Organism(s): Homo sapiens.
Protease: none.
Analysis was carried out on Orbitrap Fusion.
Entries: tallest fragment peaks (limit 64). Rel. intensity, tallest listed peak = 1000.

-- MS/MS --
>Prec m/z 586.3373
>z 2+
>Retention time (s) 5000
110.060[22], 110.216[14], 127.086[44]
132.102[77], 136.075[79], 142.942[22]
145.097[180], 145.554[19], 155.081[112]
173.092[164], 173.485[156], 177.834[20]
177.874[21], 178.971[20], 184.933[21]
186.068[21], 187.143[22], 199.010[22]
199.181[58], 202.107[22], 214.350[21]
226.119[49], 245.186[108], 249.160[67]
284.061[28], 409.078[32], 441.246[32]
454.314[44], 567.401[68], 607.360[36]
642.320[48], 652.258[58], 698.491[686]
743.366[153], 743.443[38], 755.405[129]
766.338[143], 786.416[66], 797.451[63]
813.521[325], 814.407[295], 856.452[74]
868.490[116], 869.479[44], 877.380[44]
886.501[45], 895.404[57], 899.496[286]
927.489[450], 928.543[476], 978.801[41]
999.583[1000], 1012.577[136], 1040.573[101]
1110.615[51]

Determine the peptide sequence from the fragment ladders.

The precursor appears at m/z 586.3373 with charge 2+; its neutral mass is 1170.660 Da.

From a start of water plus a proton (19.018), the y ions read from the C-terminal end:
y1 132.102: +113.084 = L/I
y2 245.186: +113.084 = L/I
y? 698.491: +453.305 = a stretch of undetermined residues
y? 813.521: +115.030 = D
y? 928.543: +115.022 = D
y? 999.583: +71.040 = A
Whole peptide (MH+) minus the last y ion: 172.08 = a gap (could be A + T, in either order)

b series read N-terminus first; origin at a proton (1.007):
b2 173.092: +172.085 = a gap (could be A + T, in either order)
b? 743.366: +570.274 = a stretch of undetermined residues
b? 814.407: +71.041 = A
b? 927.489: +113.082 = L/I
b? 1040.573: +113.084 = L/I
What remains between the final b ion and the whole peptide (MH+, less water)? 113.08 = L/I

From b 743.366, y 698.491 and the neutral mass: 269.18 = a gap (could be L/I + R, in either order)

Result: {172.085}ADD{269.18}ALLL, incomplete where a mass is shown. Mass does not tell L from I, so L stands for either.

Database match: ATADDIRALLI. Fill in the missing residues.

Gap 172.085 -> AT (172.085)
Gap 269.18 -> IR (269.185)
The peptide's calculated mass is 1170.661 Da.

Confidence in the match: very high
Assignments:
mz,ion
132.10,y1
145.10,a2
155.08,b2-H2O
173.09,b2
226.12,b3-H2O
245.19,y2
454.31,int. IRAL
698.49,y6
743.37,b7
813.52,y7
814.41,b8
899.50,a9
927.49,b9
928.54,y8
999.58,y9
1012.58,a10
1040.57,b10